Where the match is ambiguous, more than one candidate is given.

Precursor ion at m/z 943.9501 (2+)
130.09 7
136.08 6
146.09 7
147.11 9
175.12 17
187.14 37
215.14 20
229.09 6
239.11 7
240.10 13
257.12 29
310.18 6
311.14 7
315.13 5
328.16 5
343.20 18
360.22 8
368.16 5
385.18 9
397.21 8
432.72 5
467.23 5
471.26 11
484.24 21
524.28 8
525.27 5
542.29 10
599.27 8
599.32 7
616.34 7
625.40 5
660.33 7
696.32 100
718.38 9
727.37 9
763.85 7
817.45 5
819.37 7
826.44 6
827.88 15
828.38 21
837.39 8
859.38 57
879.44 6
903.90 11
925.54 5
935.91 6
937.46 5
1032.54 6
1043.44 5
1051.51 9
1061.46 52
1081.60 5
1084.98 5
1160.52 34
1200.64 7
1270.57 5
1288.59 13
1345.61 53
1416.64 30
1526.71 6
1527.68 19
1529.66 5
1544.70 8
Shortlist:
1) TLQQAGQVW[Oxidation]YPDSSYK	0.90
Modified residues: oxidation on W9
Calculated mass: 1885.8846 Da
Precursor error: +0.5 ppm
Matched intensity: 77%
Peak identities: 147.11 is y1; 310.18 is y2; 397.21 is y3; 484.24 is y4; 599.27 is y5; 696.32 is y6; 859.38 is y7; 1061.46 is y8; 1160.52 is y9; 1288.59 is y10; 1345.61 is y11; 1416.64 is y12; 1544.70 is y13; 215.14 is b2; 343.20 is b3; 471.26 is b4; 542.29 is b5; 599.32 is b6; 727.37 is b7; 826.44 is b8; 130.09 is y1-NH3; 1043.44 is y8-H2O; 1270.57 is y10-H2O; 1526.71 is y13-H2O; 1527.68 is y13-NH3; 763.85 is y13-H2O^2; 827.88 is y14-H2O^2; 524.28 is b5-H2O; 525.27 is b5-NH3; 187.14 is a2; 257.12 is internal QQ; 328.16 is internal QQA; 385.18 is internal QQAG; 136.08 is immonium Y; 828.38 is y14-H2O^2 M+1

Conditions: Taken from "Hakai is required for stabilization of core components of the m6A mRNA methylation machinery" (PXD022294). The sample was taken from Drosophila melanogaster. Sample conditions: strain: S2R+; material: cells; genotype: control knockdown (lacZ dsRNA). Proteolysis was carried out with trypsin. The instrument was Q Exactive Plus, and the fragmentation method was HCD.